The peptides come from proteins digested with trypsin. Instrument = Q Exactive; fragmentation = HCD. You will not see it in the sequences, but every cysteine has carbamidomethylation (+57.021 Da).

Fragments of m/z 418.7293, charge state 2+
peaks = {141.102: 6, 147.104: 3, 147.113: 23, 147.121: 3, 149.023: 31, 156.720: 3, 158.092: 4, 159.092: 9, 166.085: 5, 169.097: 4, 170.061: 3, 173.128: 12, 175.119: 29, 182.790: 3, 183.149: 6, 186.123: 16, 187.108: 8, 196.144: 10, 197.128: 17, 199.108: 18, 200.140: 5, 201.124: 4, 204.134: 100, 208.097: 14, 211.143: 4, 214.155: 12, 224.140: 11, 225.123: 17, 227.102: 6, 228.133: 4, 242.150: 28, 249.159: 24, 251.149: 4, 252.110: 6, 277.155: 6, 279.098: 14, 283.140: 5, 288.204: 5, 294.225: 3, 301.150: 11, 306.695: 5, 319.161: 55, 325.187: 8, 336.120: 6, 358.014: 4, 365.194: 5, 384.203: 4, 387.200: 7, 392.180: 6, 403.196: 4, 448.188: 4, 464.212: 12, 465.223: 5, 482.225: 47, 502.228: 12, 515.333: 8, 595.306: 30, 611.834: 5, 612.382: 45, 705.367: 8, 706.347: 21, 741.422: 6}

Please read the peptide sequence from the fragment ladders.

The uncharged mass of the precursor at m/z 418.7293 (2+) is 835.444 Da.

Stepping through the y ions from the C-terminus, beginning from water plus a proton (19.018):
y1 147.113: +128.095 = K
y2 204.134: +57.021 = G
y3 319.161: +115.027 = D
y4 482.225: +163.064 = Y
y5 595.306: +113.081 = L/I
From the final y ion to the full peptide (MH+): 241.15 = a gap that may be L/I + Q (this step gives no order)

Partial sequence: [241.15 Da]LYDGK. L stands for leucine or isoleucine, which have the same mass.

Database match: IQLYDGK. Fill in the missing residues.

241.15 = IQ (calculated 241.143)
The whole peptide comes to 835.444 Da, against 835.444 measured.

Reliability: 99%
Peak assignments:
y1	147.11
y2-H2O	186.12
y2-NH3	187.11
y2	204.13
a2	214.16
b2-H2O	224.14
b2-NH3	225.12
b2	242.15
int(LY-CO)	249.16
int(LY)	277.16
int(YD)	279.10
y3-H2O	301.15
y3	319.16
int(YDG)	336.12
int(LYD)	392.18
y4-H2O	464.21
y4	482.23
y5	595.31
y6-NH3	706.35